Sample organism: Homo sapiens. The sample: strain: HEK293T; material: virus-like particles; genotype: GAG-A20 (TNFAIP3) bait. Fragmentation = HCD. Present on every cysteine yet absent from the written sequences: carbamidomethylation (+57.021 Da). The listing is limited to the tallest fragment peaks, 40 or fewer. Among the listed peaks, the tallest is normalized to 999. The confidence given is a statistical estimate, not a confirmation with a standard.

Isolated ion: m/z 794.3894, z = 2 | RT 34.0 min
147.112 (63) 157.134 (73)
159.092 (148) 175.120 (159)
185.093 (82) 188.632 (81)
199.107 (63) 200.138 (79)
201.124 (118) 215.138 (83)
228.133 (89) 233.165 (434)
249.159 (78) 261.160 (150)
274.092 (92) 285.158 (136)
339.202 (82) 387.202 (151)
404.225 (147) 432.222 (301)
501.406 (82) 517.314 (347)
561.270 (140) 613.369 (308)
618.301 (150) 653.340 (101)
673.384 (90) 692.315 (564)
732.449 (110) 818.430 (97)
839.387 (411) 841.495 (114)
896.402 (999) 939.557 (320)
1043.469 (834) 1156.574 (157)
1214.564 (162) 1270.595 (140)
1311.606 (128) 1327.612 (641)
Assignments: 175.120 = y1, 561.270 = y5, 692.315 = y6, 839.387 = y7, 896.402 = y8, 1043.469 = y9, 1156.574 = y10, 1270.595 = y12, 1327.612 = y13, 261.160 = b2, 432.222 = b5, 233.165 = a2, 404.225 = a5, 228.133 = internal GGL
Plausible peptides:
- IFGGGLFGFMGNQSR | 0.99
PTMs: none | Molecular formula: C72H106N20O19S | Monoisotopic mass: 1586.7664 Da | Precursor error: -1.3 ppm | Matched intensity: 61% | Bond coverage: 9 of 14 | Source protein: DnaJ homolog subfamily A member 2 (DNAJA2, O60884) | Protein's organism: Homo sapiens | Measured neutral mass: 1586.764 Da